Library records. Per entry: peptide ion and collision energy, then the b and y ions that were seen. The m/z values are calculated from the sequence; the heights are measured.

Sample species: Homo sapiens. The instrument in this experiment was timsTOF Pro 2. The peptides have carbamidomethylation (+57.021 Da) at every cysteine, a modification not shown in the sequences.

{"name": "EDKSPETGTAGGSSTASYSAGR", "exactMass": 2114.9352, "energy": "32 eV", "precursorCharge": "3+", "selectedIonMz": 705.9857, "peaks": {"390.210": [37, "y4"],"508.730": [100, "b10²⁺"],"522.241": [89, "y11²⁺"],"553.273": [77, "y5"],"557.257": [56, "b5"],"565.752": [49, "b12²⁺"],"586.271": [55, "y13²⁺"],"640.305": [31, "y6"],"686.299": [34, "b6"],"711.342": [54, "y7"],"715.829": [67, "y16²⁺"],"738.826": [71, "b16²⁺"],"812.390": [46, "y8"],"828.877": [82, "y18²⁺"],"899.422": [52, "y9"],"942.908": [86, "b20²⁺"],"945.416": [51, "b9"],"1073.475": [20, "b11"],"1100.497": [18, "y12"]}}

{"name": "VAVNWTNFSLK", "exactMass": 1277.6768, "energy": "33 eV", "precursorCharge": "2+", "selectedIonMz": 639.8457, "peaks": {"384.224": [46, "b4"],"494.297": [39, "y4"],"608.340": [39, "y5"],"709.388": [100, "y6"],"785.394": [39, "b7"],"895.467": [39, "y7"],"1009.510": [32, "y8"],"1019.495": [18, "b9"],"1108.579": [44, "y9"],"1179.616": [41, "y10"]}}

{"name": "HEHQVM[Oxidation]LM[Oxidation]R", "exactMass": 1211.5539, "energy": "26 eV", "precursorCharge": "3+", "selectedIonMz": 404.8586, "peaks": {"266.617": [100, "b4²⁺"],"267.109": [75, "b2"],"316.151": [90, "b5²⁺"],"389.669": [73, "b6²⁺"],"404.168": [46, "b3"],"435.238": [46, "y3"],"532.226": [59, "b4"],"582.274": [62, "y4"],"631.295": [67, "b5"],"681.342": [62, "y5"]}}

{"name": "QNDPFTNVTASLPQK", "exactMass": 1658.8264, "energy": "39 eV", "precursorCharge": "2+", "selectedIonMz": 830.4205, "peaks": {"243.109": [100, "b2"],"358.136": [63, "b3"],"372.224": [47, "y3"],"572.340": [50, "y5"],"602.257": [51, "b5"],"643.377": [28, "y6"],"744.425": [50, "y7"],"817.348": [30, "b7"],"843.493": [51, "y8"],"957.536": [29, "y9"],"1017.464": [46, "b9"],"1058.584": [41, "y10"],"1175.533": [40, "b11"],"1205.652": [30, "y11"],"1417.732": [25, "y13"]}}

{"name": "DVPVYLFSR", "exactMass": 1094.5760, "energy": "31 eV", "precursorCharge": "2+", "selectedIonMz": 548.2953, "peaks": {"409.219": [59, "y3"],"522.303": [69, "y4"],"574.287": [49, "b5"],"685.367": [100, "y5"],"687.371": [41, "b6"],"784.435": [66, "y6"],"881.488": [56, "y7"],"921.472": [35, "b8"]}}

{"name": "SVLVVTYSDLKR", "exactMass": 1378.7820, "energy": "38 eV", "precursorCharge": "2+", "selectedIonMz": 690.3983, "peaks": {"300.192": [100, "b3"],"399.260": [75, "b4"],"416.298": [85, "y3"],"781.420": [99, "y6"],"882.468": [90, "y7"],"981.536": [45, "y8"],"1080.605": [91, "y9"]}}

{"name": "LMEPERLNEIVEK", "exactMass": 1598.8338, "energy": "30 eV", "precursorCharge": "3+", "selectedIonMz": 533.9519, "peaks": {"245.132": [41, "b2"],"276.155": [32, "y2"],"375.224": [19, "y3"],"556.774": [18, "b9²⁺"],"565.314": [22, "y9²⁺"],"613.841": [44, "y10²⁺"],"678.362": [100, "y11²⁺"],"731.393": [31, "y6"],"743.882": [40, "y12²⁺"],"756.371": [23, "b6"],"1112.541": [22, "b9"]}}

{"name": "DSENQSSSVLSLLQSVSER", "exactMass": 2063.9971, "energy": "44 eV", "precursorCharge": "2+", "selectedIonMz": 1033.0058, "peaks": {"391.194": [68, "y3"],"577.294": [87, "y5"],"705.353": [100, "y6"],"818.437": [54, "y7"],"931.521": [60, "y8"],"1018.553": [40, "y9"],"1047.459": [61, "b10"],"1131.637": [55, "y10"],"1134.491": [61, "b11"],"1247.575": [39, "b12"]}}

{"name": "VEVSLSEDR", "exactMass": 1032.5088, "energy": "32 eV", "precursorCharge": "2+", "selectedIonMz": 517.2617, "peaks": {"229.118": [72, "b2"],"328.187": [90, "b3"],"419.188": [48, "y3"],"506.221": [66, "y4"],"619.305": [59, "y5"],"706.337": [100, "y6"],"744.377": [40, "b7"],"805.405": [52, "y7"],"934.448": [53, "y8"]}}

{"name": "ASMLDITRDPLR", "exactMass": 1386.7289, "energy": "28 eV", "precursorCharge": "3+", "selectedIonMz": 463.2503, "peaks": {"379.219": [44, "y6²⁺"],"385.256": [52, "y3"],"435.761": [51, "y7²⁺"],"493.275": [94, "y8²⁺"],"500.283": [27, "y4"],"549.817": [100, "y9²⁺"],"615.337": [51, "y10²⁺"],"658.853": [61, "y11²⁺"]}}

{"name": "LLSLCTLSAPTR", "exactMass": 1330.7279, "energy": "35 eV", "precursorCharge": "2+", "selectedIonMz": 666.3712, "peaks": {"227.175": [60, "b2"],"314.207": [36, "b3"],"373.219": [100, "y3"],"444.257": [64, "y4"],"531.289": [54, "y5"],"587.322": [57, "b5"],"644.373": [58, "y6"],"688.370": [38, "b6"],"745.420": [100, "y7"],"801.454": [29, "b7"],"888.486": [61, "b8"],"905.451": [46, "y8"],"1018.535": [52, "y9"],"1105.567": [48, "y10"]}}

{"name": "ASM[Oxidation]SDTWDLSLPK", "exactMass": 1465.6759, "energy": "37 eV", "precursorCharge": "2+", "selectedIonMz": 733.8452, "peaks": {"244.166": [78, "y2"],"306.112": [14, "b3"],"357.250": [78, "y3"],"444.282": [100, "y4"],"508.171": [68, "b5"],"557.366": [64, "y5"],"672.393": [98, "y6"],"858.472": [68, "y7"],"1161.579": [39, "y10"],"1223.525": [52, "b11"]}}

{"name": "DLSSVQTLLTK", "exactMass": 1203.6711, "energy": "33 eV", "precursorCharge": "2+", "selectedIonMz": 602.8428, "peaks": {"229.118": [21, "b2"],"248.160": [17, "y2"],"316.150": [24, "b3"],"361.245": [14, "y3"],"403.182": [17, "b4"],"474.329": [15, "y4"],"502.251": [13, "b5"],"575.376": [15, "y5"],"630.309": [12, "b6"],"703.435": [66, "y6"],"731.357": [16, "b7"],"802.503": [30, "y7"],"889.535": [52, "y8"],"976.567": [100, "y9"]}}

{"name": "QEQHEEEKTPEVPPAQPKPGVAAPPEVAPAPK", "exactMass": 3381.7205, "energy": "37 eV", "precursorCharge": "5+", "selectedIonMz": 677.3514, "peaks": {"244.166": [77, "y2"],"386.167": [60, "b3"],"404.732": [45, "y8²⁺"],"412.255": [45, "y4"],"453.258": [33, "y9²⁺"],"483.293": [20, "y5"],"582.361": [45, "y6"],"683.299": [45, "b11²⁺"],"711.404": [10, "y7"],"732.834": [36, "b12²⁺"],"781.311": [46, "b6"],"808.456": [100, "y8"],"929.434": [29, "b16²⁺"],"1042.008": [27, "b18²⁺"],"1204.098": [31, "b22²⁺"],"1464.660": [23, "b12"]}}